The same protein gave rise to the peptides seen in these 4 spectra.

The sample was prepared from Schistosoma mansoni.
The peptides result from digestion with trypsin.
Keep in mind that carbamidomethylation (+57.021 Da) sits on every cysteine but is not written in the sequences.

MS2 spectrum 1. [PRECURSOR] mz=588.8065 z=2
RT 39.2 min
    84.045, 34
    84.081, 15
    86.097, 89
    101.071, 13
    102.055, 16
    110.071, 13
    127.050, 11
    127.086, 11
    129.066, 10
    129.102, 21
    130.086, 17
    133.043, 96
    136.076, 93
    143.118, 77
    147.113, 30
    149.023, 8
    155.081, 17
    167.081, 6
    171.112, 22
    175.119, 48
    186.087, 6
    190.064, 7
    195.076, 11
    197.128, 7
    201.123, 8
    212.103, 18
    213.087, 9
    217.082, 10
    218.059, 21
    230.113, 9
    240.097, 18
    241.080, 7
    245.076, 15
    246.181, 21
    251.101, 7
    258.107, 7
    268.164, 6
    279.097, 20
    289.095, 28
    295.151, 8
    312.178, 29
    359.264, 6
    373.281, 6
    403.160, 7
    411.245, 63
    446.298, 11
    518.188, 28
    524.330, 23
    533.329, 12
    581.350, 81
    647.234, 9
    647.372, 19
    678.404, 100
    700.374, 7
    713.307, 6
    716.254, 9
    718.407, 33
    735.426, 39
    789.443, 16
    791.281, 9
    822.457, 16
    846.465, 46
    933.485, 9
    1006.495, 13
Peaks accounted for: 84.081: imm. K-17, 86.097: imm. L/I, 129.102: y1-18, 130.086: y1-17, 133.043: imm. C(cam), 143.118: a2, 147.113: y1, 171.112: b2, 246.181: y2, 289.095: internal CGA, 359.264: y3, 446.298: y4, 533.329: y5, 647.372: y6, 713.307: b8-18, 718.407: y7, 789.443: y8, 846.465: y9, 1006.495: y10
Peptide: GLCGAANSSIVK [0.99]

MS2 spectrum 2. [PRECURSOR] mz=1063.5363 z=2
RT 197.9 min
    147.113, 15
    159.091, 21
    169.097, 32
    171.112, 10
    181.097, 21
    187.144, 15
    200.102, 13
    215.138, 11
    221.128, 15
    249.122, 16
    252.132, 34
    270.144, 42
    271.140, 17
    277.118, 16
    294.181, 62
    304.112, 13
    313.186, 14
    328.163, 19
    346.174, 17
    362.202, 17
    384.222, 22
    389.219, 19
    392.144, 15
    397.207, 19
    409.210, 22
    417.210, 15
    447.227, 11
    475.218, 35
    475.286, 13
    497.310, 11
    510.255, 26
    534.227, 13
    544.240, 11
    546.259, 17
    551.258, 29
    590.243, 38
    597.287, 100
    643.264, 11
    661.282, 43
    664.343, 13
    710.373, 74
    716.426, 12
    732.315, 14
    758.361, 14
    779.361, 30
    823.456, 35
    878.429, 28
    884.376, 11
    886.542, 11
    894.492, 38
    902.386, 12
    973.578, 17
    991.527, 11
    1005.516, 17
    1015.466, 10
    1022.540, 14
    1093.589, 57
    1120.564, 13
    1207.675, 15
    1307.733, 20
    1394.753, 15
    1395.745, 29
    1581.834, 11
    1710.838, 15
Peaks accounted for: 147.113: y1, 169.097: b2, 187.144: internal TI-28, 200.102: internal AQ, 215.138: internal TI, 221.128: internal TF-28, 249.122: internal TF, 252.132: b3-18, 270.144: b3, 271.140: internal AQA, 277.118: internal FE, 294.181: y2, 304.112: internal STD, 313.186: internal IAQ, 328.163: internal PTF-18, 346.174: internal PTF, 384.222: internal IAQA, 389.219: a4, 392.144: internal FED, 409.210: y3, 417.210: b4, 475.218: internal PTFE, 510.255: y4, 546.259: b5, 590.243: internal PTFED, 597.287: y5, 661.282: b6, 710.373: y6, 732.315: b7, 823.456: y7, 894.492: y8, 902.386: b9-18, 1005.516: y9-17, 1015.466: b10-18, 1022.540: y9, 1093.589: y10, 1394.753: y13
Peptide: APTFEDASTIAQAIISTDFK [0.99]

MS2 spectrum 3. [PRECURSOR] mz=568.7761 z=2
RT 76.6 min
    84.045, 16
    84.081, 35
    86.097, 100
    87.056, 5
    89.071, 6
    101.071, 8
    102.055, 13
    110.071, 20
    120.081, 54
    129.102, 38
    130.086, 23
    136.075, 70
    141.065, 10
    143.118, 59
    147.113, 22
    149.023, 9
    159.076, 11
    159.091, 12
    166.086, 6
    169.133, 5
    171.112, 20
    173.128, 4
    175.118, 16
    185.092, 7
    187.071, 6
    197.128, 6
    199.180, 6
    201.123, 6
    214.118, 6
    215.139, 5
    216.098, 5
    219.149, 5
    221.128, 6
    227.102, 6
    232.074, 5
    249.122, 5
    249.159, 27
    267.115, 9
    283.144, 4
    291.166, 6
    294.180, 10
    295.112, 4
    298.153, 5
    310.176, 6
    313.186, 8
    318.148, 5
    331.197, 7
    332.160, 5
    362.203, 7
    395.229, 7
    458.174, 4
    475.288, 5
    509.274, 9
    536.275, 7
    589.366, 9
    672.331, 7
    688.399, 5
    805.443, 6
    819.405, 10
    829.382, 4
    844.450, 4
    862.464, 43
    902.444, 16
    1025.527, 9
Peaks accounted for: 84.081: imm. K-17, 87.056: imm. N, 120.081: imm. F, 129.102: y1-18, 130.086: y1-17, 136.075: imm. Y, 143.118: a2, 147.113: y1, 171.112: b2, 294.180: y2, 318.148: b3, 395.229: y3, 458.174: internal M[+15.9949]FY, 509.274: y4, 672.331: y5, 819.405: y6, 902.444: y7-64
Peptide: AVM[+15.9949]FYNTFK [0.99]
Likely also present: TTFVNVIASGK/2 at m/z 568.82, with 291.166: y3, 362.203: y4, 475.288: y5, 688.399: y7

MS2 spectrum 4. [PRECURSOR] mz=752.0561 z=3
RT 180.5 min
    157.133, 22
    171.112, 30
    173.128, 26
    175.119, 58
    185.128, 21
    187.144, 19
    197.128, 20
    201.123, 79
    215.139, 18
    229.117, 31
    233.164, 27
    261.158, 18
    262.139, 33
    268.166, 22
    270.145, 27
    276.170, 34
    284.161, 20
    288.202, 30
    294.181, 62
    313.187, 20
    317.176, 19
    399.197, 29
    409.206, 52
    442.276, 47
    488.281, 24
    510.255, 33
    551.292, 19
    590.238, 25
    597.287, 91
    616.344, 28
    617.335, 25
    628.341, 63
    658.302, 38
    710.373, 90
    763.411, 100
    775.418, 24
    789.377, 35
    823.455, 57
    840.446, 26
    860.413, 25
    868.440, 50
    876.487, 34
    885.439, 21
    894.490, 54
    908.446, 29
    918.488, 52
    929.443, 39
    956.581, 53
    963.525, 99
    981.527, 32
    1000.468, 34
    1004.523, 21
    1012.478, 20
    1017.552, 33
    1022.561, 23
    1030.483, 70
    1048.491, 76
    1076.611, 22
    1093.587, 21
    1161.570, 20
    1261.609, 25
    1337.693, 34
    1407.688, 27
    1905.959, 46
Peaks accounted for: 270.145: internal APT, 276.170: y2-18, 294.181: y2, 313.187: internal IAQ, 409.206: y3, 510.255: y4, 597.287: y5, 710.373: y6, 789.377: b7, 823.455: y7, 860.413: b8, 876.487: y8-18, 894.490: y8, 929.443: b9-18, 1030.483: b10-18, 1048.491: b10, 1093.587: y10, 1161.570: b11
Peptide: KAPTFEDASTIAQAIISTDFK [0.99]
Likely also present: DKDLEGPLLFQDSEFIFKD/3 at m/z 752.70, with 262.139: y2, 658.302: b6, 868.440: b8, 885.439: y7, 981.527: b9, 1000.468: y8

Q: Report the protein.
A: F-ATPase gamma subunit (G4LVB6).

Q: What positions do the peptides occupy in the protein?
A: GLCGAANSSIVK (96-107), KAPTFEDASTIAQAIISTDFK (154-174), APTFEDASTIAQAIISTDFK (155-174), AVMFYNTFK (178-186).

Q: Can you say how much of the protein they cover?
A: Covered residues: 42/292 (14%).